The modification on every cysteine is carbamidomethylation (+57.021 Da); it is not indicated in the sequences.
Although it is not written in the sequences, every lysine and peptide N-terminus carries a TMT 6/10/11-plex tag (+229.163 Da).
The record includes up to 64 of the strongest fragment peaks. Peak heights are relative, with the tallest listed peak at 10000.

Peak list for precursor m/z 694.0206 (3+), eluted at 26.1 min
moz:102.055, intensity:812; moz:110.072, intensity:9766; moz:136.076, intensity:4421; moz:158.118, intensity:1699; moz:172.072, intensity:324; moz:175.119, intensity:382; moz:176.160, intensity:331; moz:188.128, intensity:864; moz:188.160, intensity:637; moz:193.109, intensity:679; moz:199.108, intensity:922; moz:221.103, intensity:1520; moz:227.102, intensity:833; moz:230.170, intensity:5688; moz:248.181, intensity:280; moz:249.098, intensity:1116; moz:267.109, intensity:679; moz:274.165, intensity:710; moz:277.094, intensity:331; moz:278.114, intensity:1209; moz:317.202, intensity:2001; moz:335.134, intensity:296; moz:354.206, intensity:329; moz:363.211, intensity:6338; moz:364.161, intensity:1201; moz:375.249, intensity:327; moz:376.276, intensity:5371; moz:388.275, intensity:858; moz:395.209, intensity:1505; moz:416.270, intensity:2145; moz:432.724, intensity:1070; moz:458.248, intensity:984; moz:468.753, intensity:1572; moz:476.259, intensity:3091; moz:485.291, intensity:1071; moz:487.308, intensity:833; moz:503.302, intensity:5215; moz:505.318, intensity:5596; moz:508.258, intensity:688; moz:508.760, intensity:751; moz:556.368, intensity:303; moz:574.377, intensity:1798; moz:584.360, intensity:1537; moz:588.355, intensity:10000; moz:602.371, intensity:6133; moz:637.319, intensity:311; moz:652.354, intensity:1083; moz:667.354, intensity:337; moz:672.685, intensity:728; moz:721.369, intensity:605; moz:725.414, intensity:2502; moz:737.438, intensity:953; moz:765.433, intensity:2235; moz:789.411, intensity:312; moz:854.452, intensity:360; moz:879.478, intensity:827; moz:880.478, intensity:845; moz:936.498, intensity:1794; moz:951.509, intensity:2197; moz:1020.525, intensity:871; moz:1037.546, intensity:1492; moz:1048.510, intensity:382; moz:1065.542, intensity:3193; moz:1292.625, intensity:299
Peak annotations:
376.276  y1 +K
505.318  y2 +E
652.354  y3 +M(+15.99)
789.411  y4 +H
395.209  y4^2
508.258  y6^2 +PE
317.202  b1 +S
416.270  b2 +V
503.302  b3 +S
602.371  b4 +V
765.433  b5 +Y
879.478  b6 +N
936.498  b7 +G
1065.542  b8 +E
487.308  y2-H2O
588.355  y3-CH4SO
725.414  y4-CH4SO
363.211  y4-CH4SO^2
854.452  y5-CH4SO
951.509  y6-CH4SO
476.259  y6-CH4SO^2
485.291  b3-H2O
584.360  b4-H2O
1048.510  b8-NH3
388.275  a2
574.377  a4
737.438  a5
1037.546  a8
672.685  parent-CH4SO^3
172.072  internal-NG
199.108  internal-EP-CO
227.102  internal-EP
249.098  internal-EH-H2O
267.109  internal-EH
278.114  internal-YN
335.134  internal-YNG
364.161  internal-PEH
102.055  imm(E)
110.072  imm(H)
136.076  imm(Y)
230.170  intact tag
508.760  y6^2+i
880.478  b6+i
Assignment: SVSVYNGEPEHM(+15.99)EK
Confidence in the match: very high, 99%
Modifications: oxidation on M12; Calculated monoisotopic mass: 2079.0349 Da; Error: +2.5 ppm; Share of listed intensity explained: 88%; Measured neutral mass: 2079.040 Da

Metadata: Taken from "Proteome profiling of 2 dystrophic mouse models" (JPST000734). The specimen is from Mus musculus. Recorded for this sample: strain: C57BL/6 background; material: tibialis anterior muscle; health: mixed: healthy and Duchenne muscular dystrophy models; multiplexed genotypes: wild type, mdx, mdx52 (3 mice each); fraction: IEF fraction 68. The protease used was trypsin. Measured on Q Exactive (HCD).